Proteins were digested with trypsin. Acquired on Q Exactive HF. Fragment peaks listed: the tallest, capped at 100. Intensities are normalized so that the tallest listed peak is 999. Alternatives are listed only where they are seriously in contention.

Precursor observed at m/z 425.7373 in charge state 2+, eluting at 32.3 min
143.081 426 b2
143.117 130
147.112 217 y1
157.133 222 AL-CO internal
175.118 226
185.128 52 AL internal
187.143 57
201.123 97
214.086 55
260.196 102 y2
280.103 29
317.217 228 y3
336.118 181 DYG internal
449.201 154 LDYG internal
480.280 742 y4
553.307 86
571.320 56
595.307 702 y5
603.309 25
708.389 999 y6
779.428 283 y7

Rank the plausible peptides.
AALDYGLK (0.99)